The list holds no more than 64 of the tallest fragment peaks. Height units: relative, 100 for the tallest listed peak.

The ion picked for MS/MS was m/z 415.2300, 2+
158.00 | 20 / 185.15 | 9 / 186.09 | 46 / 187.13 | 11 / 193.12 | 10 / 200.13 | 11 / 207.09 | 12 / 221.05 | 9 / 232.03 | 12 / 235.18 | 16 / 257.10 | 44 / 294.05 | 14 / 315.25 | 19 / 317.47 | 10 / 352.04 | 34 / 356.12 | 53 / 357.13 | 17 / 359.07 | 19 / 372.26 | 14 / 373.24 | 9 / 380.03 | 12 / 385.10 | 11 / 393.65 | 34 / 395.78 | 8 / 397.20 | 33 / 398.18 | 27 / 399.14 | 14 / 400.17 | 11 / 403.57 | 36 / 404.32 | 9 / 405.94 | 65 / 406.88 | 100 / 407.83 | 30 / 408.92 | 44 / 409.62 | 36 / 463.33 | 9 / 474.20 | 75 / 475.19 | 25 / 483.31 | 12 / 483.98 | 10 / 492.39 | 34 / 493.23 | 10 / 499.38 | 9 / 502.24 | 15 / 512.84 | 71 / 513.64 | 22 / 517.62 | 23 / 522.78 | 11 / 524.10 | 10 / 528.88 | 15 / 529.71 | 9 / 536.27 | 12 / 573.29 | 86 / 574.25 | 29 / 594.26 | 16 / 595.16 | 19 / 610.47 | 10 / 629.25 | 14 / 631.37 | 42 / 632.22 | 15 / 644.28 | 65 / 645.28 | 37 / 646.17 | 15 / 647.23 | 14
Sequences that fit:
1. NAAVELGR (prob. 0.80)
Observed mass: 828.445 Da
Identified fragments: 158.00 [a2 or y1-NH3], 186.09 [b2], 232.03 [y2], 257.10 [b3], 356.12 [b4], 357.13 [b4 13C], 405.94 [p-H2O^2+], 474.20 [y4], 475.19 [y4 13C], 573.29 [y5], 574.25 [y5 13C], 644.28 [y6]

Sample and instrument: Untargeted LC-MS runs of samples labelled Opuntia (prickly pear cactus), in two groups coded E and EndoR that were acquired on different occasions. The proteins underwent trypsin digestion. Fragmented by CID. Fragment masses are of low resolution, good to about 0.5 m/z.